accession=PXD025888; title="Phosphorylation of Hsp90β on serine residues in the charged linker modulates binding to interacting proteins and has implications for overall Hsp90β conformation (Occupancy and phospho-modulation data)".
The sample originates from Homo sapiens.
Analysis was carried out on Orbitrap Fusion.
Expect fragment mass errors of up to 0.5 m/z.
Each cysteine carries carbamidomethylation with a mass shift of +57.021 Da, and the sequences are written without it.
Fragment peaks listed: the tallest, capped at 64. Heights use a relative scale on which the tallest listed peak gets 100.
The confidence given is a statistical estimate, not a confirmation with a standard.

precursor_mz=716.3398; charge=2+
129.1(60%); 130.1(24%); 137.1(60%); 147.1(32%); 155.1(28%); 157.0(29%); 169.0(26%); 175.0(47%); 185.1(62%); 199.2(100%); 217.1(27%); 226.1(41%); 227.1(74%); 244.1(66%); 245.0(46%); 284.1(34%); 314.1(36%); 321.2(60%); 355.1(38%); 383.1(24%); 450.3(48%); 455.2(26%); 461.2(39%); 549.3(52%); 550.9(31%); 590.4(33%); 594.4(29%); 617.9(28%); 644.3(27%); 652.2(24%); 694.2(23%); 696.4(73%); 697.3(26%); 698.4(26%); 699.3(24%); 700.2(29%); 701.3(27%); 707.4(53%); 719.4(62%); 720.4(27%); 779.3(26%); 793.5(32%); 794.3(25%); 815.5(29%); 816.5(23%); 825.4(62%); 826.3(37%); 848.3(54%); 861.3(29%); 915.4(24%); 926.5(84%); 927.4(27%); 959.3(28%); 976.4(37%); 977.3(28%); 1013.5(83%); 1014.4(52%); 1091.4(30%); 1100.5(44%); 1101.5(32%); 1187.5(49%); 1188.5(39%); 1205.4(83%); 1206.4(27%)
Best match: EDSSSTEFVEK[Label:13C(6)15N(2)]R[Label:13C(6)15N(4)] - 0.99
Modifications: a heavy SILAC label on K11 and a heavy SILAC label on R12
Matched intensity: 41%
Protein match: Sorting nexin-2 (SNX2, O60749)
Order taken from the database: E1-D2
Peaks accounted for: 185.1 y1, 217.1 a2, 227.1 b2-18, 314.1 b3-18, 321.2 y2, 450.3 y3, 549.3 y4, 550.9 y9^2, 594.4 y10^2, 696.4 y5, 697.3 y5 isotope, 707.4 precursor-18^2, 825.4 y6, 826.3 y6 isotope, 926.5 y7, 927.4 y7 isotope, 1013.5 y8, 1014.4 y8 isotope, 1100.5 y9, 1101.5 y9 isotope, 1187.5 y10, 1188.5 y10 isotope